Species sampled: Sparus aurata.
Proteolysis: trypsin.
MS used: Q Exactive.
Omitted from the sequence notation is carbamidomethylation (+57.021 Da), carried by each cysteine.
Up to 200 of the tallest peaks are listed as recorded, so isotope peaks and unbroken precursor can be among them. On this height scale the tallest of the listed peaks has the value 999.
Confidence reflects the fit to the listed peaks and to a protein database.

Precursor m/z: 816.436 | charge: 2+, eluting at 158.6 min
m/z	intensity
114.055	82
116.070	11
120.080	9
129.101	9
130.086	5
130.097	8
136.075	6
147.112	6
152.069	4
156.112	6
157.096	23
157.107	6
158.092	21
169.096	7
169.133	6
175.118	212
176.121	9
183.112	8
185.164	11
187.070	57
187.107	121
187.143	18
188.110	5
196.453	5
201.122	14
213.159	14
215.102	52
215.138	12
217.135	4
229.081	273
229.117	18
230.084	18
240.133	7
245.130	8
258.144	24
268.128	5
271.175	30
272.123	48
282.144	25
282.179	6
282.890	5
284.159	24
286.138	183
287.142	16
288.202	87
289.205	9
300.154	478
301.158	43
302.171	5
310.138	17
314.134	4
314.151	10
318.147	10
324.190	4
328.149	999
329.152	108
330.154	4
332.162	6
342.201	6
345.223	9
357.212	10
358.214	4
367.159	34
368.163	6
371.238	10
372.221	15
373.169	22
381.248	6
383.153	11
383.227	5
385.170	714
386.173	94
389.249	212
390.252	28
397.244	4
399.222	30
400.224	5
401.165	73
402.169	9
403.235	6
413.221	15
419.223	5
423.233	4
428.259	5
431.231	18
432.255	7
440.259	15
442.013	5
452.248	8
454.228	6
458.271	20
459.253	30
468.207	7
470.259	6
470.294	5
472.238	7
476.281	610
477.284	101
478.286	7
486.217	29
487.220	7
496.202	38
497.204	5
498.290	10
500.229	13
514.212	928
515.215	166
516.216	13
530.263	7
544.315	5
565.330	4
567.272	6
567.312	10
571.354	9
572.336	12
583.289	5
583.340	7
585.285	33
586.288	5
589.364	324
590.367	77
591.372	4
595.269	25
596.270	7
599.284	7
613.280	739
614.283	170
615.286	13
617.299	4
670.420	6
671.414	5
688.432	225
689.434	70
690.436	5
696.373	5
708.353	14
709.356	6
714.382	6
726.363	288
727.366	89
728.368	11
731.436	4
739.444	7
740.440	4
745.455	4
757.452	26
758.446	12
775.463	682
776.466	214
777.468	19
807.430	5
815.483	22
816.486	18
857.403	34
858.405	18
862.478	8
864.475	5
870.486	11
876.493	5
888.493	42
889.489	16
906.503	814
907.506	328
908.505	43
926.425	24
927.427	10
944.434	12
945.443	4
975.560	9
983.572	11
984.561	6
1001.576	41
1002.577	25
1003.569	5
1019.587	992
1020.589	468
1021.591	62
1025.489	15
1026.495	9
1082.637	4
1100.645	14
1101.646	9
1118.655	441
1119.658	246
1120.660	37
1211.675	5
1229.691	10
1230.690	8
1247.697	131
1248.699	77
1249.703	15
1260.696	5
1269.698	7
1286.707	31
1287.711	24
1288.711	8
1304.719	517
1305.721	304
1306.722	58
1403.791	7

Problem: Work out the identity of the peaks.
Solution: 175.118 [y1]; 288.202 [y2]; 389.249 [y3]; 476.281 [y4]; 589.364 [y5]; 688.432 [y6]; 775.463 [y7]; 906.503 [y8]; 1019.587 [y9]; 1118.655 [y10]; 1247.697 [y11]; 1304.719 [y12]; 1403.791 [y13]; 114.055 [b1]; 229.081 [b2]; 328.149 [b3]; 385.170 [b4]; 514.212 [b5]; 613.280 [b6]; 726.363 [b7]; 857.403 [b8]; 944.434 [b9]; 157.107 [y1-H2O]; 158.092 [y1-NH3]; 271.175 [y2-NH3]; 371.238 [y3-H2O]; 372.221 [y3-NH3]; 458.271 [y4-H2O]; 459.253 [y4-NH3]; 571.354 [y5-H2O]; 572.336 [y5-NH3]; 670.420 [y6-H2O]; 757.452 [y7-H2O]; 888.493 [y8-H2O]; 1001.576 [y9-H2O]; 1100.645 [y10-H2O]; 1229.691 [y11-H2O]; 1286.707 [y12-H2O]; 310.138 [b3-H2O]; 367.159 [b4-H2O]; 496.202 [b5-H2O]; 595.269 [b6-H2O]; 708.353 [b7-H2O]; 926.425 [b9-H2O]; 1025.489 [b10-H2O]; 300.154 [a3]; 486.217 [a5]; 585.285 [a6]; 807.430 [parent-H2O²⁺]; 129.101 [internal VG-CO]; 157.096 [internal VG]; 169.096 [internal SV-H2O]; 183.112 [internal LS-H2O]; 185.164 [internal VL-CO]; 187.070 [internal GE]; 187.107 [internal SV]; 187.143 [internal TI-CO]; 201.122 [internal LS]; 213.159 [internal VL]; 215.102 [internal DV]; 215.138 [internal TI]; 217.135 [internal LM-CO]; 229.117 [internal EV]; 245.130 [internal LM]; 268.128 [internal VGE-H2O]; 272.123 [internal DVG]; 284.159 [internal LST-H2O]; 286.138 [internal VGE]; 302.171 [internal LST]; 314.151 [internal LMS-H2O]; 318.147 [internal MSV]; 324.190 [internal EVL-H2O]; 332.162 [internal LMS]; 342.201 [internal EVL]; 399.222 [internal GEVL]; 401.165 [internal DVGE]; 431.231 [internal VLMS]; 176.121 [y1 13C]; 188.110 [internal SV 13C]; 230.084 [b2 13C]; 287.142 [internal VGE 13C]; 289.205 [y2 13C]; 301.158 [a3 13C]; 329.152 [b3 13C]; 330.154 [b3 13C2]; 368.163 [b4-H2O 13C]; 386.173 [b4 13C]; 390.252 [y3 13C]; 400.224 [internal GEVL 13C]; 402.169 [internal DVGE 13C]; 477.284 [y4 13C]; 478.286 [y4 13C2]; 487.220 [a5 13C]; 497.204 [b5-H2O 13C]; 515.215 [b5 13C]; 516.216 [b5 13C2]; 586.288 [a6 13C]; 590.367 [y5 13C]; 591.372 [y5 13C2]; 596.270 [b6-H2O 13C]; 614.283 [b6 13C]; 615.286 [b6 13C2]; 689.434 [y6 13C]; 690.436 [y6 13C2]; 709.356 [b7-H2O 13C]; 727.366 [b7 13C]; 728.368 [b7 13C2]; 776.466 [y7 13C]; 777.468 [y7 13C2]; 858.405 [b8 13C]; 889.489 [y8-H2O 13C]; 907.506 [y8 13C]; 908.505 [y8 13C2]; 927.427 [b9-H2O 13C]; 945.443 [b9 13C]; 1002.577 [y9-H2O 13C]; 1020.589 [y9 13C]; 1021.591 [y9 13C2]; 1026.495 [b10-H2O 13C]; 1101.646 [y10-H2O 13C]; 1119.658 [y10 13C]; 1120.660 [y10 13C2]; 1230.690 [y11-H2O 13C]; 1248.699 [y11 13C]; 1249.703 [y11 13C2]; 1287.711 [y12-H2O 13C]; 1288.711 [y12-H2O 13C2]; 1305.721 [y12 13C]; 1306.722 [y12 13C2]

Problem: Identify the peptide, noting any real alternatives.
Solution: [Acetyl]-ADVGEVLMSVLSTIR
Certainty: confident

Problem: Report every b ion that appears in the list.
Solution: b1, b2, b3, b4, b5, b6, b7, b8 and b9.

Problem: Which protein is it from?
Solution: Ubiquitin carboxyl-terminal hydrolase (USP5, A0A671YHY2), residues 2 to 16.

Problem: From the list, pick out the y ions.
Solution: y1, y2, y3, y4, y5, y6, y7, y8, y9, y10, y11, y12 and y13.